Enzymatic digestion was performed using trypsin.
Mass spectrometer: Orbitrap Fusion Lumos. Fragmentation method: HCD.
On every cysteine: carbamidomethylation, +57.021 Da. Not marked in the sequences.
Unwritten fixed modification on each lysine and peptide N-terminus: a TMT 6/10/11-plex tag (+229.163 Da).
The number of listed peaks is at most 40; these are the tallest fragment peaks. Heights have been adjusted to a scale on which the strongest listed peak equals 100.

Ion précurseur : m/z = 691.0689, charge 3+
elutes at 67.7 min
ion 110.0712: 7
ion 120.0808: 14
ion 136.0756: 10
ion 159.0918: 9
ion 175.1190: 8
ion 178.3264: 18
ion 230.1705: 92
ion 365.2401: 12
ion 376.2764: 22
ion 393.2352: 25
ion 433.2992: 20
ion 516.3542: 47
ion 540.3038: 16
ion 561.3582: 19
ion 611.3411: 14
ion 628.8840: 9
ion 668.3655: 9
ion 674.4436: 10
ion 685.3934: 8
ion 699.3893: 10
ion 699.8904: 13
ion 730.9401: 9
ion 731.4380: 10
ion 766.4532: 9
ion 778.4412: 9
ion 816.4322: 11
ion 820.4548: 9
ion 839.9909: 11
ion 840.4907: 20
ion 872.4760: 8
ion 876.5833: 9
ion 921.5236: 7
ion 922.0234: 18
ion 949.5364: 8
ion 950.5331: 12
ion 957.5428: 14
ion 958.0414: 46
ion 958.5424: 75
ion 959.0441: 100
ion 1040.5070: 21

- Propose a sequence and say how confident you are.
  YFAGWADKIQGK
Probability correct: 0.99

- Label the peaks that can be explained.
  376.2764 [y1]; 433.2992 [y2]; 561.3582 [y3]; 674.4436 [y4]; 516.3542 [y5^2]; 730.9401 [y9^2]; 766.4532 [y10^2]; 839.9909 [y11^2]; 393.2352 [b1]; 540.3038 [b2]; 611.3411 [b3]; 668.3655 [b4]; 1040.5070 [b7]; 699.3893 [b8^2]; 365.2401 [a1]; 685.3934 [precursor-NH3^3]; 120.0808 [Imm-F]; 136.0756 [Imm-Y]; 159.0918 [Imm-W]; 230.1705 [whole tag]; 699.8904 [b8^2+i]; 731.4380 [y9^2+i]; 840.4907 [y11^2+i]

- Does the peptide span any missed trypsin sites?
  1, after K8.

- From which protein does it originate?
  Retinaldehyde dehydrogenase 3 (ALDH1A3, P47895), residues 143 to 154.

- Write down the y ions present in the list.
  y1, y2, y3, y4, y5, y9, y10 and y11.

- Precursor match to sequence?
  The deviation from the calculated m/z of 691.0696 is -1.1 ppm.